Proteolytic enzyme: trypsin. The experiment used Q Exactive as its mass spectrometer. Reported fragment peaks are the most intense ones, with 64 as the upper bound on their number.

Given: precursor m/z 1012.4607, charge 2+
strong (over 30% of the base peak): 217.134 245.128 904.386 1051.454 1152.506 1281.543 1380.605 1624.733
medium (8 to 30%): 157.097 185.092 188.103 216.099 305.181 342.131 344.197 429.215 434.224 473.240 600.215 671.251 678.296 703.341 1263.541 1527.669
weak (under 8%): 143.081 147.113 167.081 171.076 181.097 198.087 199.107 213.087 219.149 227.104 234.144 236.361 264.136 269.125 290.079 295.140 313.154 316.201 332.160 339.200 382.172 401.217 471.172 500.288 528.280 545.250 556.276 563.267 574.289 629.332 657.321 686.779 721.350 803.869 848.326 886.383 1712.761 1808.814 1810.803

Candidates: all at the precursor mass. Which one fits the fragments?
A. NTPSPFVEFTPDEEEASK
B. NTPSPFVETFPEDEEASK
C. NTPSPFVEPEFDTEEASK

Select B (NTPSPFVETFPEDEEASK). Matches among the b and y ions: 14 for A, 16 for B and 13 for C.

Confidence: very high
Interpreted peaks:
147.113  y1
157.097  internal PS-CO
167.081  internal PS-H2O
181.097  internal TP-H2O
185.092  internal PS
188.103  a2
198.087  b2-H2O
199.107  internal TP
216.099  b2
217.134  internal PF-CO
227.104  internal PE
234.144  y2
245.128  internal PF
295.140  b3-H2O
305.181  y3
313.154  b3
332.160  internal SPF
342.131  internal PED
344.197  internal PFV
382.172  b4-H2O
429.215  internal PSPF
434.224  y4
471.172  internal PEDE
473.240  internal PFVE
528.280  internal PSPFV
545.250  y5-H2O
563.267  y5
574.289  internal PFVET
600.215  internal PEDEE
657.321  internal PSPFVE
671.251  internal PEDEEA
678.296  y6
721.350  internal PFVETF
803.869  y14-H2O²⁺
886.383  y8-H2O
904.386  y8
1051.454  y9
1152.506  y10
1263.541  y11-H2O
1281.543  y11
1380.605  y12
1527.669  y13
1624.733  y14
1808.814  y16